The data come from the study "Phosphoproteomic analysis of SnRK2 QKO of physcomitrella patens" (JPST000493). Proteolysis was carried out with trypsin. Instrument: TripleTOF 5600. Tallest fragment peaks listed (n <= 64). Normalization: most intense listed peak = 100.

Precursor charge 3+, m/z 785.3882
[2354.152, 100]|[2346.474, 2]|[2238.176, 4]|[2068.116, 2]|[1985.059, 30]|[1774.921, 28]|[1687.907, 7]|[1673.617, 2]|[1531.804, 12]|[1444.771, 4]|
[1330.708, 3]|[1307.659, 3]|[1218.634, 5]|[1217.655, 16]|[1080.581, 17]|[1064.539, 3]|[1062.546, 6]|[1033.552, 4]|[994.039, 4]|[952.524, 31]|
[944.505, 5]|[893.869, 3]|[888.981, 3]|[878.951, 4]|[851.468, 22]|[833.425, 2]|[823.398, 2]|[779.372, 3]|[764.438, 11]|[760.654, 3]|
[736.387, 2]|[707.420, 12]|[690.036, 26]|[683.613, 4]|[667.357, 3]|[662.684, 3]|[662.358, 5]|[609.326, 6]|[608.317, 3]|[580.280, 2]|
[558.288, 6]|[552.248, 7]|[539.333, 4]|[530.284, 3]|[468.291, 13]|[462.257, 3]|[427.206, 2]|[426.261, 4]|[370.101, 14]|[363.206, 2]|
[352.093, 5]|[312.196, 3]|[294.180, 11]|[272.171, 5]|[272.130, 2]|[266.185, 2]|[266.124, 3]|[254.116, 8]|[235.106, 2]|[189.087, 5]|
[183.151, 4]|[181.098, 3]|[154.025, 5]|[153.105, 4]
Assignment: STT(ph)PISGVSNLHQTSGPAAPVPR (0.80); alternatively S(ph)TTPISGVSNLHQTSGPAAPVPR (0.15)
Measured neutral mass: 2353.143 Da
Fragment ions under the best match:
272.171,y2
468.291,y4
539.333,y5
707.420,y7
764.438,y8
851.468,y9
952.524,y10
1080.581,y11
1217.655,y12
609.326,y12 2+
1330.708,y13
1444.771,y14
1531.804,y15
1687.907,y17
1774.921,y18
944.505,y19 2+
1985.059,y20
662.358,y20 3+
189.087,b2
370.101,b3
878.951,y18-H2O 2+
2068.116,y21-H3PO4
352.093,b3-H2O
779.372,p-H2O 3+
2354.152,p
266.124,internal HQ
294.180,internal PVP